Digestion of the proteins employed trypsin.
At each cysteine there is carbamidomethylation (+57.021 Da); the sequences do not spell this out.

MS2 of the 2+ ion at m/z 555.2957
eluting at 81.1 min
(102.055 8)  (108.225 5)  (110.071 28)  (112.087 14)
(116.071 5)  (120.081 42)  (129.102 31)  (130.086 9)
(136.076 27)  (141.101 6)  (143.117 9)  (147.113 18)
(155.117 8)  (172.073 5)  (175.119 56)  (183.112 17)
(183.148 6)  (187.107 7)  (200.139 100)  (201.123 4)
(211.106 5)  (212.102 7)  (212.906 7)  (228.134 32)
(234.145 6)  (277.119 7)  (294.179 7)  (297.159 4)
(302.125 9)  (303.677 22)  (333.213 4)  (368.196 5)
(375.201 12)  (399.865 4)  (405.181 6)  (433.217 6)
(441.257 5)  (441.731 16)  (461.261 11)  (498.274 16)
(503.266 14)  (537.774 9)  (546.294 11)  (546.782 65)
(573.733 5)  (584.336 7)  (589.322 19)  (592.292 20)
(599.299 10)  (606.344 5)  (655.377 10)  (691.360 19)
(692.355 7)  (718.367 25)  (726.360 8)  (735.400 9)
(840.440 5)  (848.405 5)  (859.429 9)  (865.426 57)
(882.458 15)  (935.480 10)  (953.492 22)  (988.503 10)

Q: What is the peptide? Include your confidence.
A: NLFEQFRR
ID confidence: strong
Competing matches: none

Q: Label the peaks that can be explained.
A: [(175.119, "y1"), (606.344, "y4"), (303.677, "y4 2+"), (735.400, "y5"), (368.196, "y5 2+"), (882.458, "y6"), (441.731, "y6 2+"), (498.274, "y7 2+"), (228.134, "b2"), (375.201, "b3"), (935.480, "b7"), (461.261, "y3-NH3"), (589.322, "y4-NH3"), (718.367, "y5-NH3"), (865.426, "y6-NH3"), (433.217, "y6-NH3 2+"), (211.106, "b2-NH3"), (200.139, "a2"), (546.294, "precursor-H2O 2+"), (546.782, "precursor-NH3 2+"), (277.119, "int FE"), (102.055, "imm(E)"), (112.087, "imm(R-NH3)"), (120.081, "imm(F)")]

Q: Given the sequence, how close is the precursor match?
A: A theoretical m/z of 555.2962 puts the error at -0.8 ppm.

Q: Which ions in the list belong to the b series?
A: b2, b3 and b7.

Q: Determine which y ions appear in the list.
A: y1, y4, y5, y6 and y7.